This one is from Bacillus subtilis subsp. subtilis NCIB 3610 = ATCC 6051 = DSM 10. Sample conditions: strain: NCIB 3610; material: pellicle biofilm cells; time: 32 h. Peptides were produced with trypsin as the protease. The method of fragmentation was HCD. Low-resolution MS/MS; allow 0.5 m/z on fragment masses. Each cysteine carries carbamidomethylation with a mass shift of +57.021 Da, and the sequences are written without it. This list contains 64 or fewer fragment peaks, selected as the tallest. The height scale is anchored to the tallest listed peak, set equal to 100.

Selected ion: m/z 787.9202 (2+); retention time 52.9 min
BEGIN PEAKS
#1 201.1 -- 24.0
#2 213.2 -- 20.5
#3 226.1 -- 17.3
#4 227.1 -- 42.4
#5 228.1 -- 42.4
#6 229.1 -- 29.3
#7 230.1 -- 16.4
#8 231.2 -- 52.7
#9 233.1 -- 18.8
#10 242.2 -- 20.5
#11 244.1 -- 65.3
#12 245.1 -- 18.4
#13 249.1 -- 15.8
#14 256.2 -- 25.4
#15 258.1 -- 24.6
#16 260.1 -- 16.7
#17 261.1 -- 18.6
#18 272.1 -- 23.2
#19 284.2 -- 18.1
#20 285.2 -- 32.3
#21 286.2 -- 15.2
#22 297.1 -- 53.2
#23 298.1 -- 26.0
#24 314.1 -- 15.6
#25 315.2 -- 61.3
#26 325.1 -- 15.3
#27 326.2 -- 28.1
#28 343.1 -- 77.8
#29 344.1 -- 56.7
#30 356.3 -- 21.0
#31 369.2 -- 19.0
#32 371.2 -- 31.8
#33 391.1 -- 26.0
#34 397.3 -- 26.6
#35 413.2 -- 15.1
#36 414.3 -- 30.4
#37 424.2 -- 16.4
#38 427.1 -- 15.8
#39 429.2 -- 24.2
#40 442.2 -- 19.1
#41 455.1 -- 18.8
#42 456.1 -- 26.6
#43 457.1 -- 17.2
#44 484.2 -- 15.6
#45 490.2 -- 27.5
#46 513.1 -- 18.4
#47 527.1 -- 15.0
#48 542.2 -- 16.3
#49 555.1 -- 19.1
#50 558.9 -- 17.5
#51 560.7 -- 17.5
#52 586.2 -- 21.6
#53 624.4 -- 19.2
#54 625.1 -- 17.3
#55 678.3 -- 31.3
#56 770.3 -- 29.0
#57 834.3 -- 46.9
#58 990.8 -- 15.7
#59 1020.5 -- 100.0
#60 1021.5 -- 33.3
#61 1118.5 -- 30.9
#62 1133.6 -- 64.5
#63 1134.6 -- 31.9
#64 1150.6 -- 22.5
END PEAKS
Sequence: ADGVVLGEGVGMVMLK (0.99)
Mass error: +3.2 ppm
Cleavages seen: 9 of 15
Organism: Bacillus subtilis
Ion assignments: 1020.5 [y10], 343.1 [b4], 244.1 [b3], 1133.6 [y11], 834.3 [y8], 1021.5 [y10 isotope], 1134.6 [y11 isotope], 678.3 [y6], 770.3 [a9], 490.2 [y4], 391.1 [y3], 242.2 [y2-18], 555.1 [b6], 442.2 [b5], 226.1 [b3-18], 260.1 [y2], 424.2 [b5-18], 325.1 [b4-18]